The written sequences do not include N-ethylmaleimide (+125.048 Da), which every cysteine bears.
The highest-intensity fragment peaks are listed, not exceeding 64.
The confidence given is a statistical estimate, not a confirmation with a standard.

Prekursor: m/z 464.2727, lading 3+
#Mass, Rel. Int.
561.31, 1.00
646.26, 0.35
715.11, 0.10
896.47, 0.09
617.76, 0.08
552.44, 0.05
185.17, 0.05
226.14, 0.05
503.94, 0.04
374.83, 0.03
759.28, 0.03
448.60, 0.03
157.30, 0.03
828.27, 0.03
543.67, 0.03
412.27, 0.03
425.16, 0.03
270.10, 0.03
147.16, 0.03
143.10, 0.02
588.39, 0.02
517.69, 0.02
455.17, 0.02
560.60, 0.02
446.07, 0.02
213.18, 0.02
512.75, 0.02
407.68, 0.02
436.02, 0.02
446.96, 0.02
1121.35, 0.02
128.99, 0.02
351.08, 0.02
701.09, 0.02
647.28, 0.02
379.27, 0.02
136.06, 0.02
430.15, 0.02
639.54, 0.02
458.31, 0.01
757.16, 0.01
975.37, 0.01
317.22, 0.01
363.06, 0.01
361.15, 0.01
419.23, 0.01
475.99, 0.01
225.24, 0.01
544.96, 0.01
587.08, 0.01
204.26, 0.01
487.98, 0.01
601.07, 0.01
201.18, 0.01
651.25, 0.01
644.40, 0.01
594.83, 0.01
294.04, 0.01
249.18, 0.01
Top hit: VGIPQHLSELGIK
How sure: 99%
Modifications: none
Molecular formula: C63H107N17O18
Calculated mass: 1389.7980 Da
Mass error: -1.2 ppm
Matched intensity: 66%
Bond coverage: 6 of 12
Precursor neutral mass: 1389.796 Da
Residues whose order the peaks leave open: V1-G2, L7-I12
Explained peaks: 147.16 (y1), 270.10 (b3), 374.83 (y10^3), 407.68 (b8-H2O^2), 448.60 (y8^2), 503.94 (y9-H2O^2), 512.75 (y9^2), 552.44 (y10-H2O^2), 561.31 (y10^2), 617.76 (y11^2), 646.26 (y6 or y12^2), 759.28 (y7), 896.47 (y8)

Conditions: Proteolytic enzyme: trypsin. Acquisition: HCD on Orbitrap Fusion Lumos. Fragment tolerance: 0.5 m/z.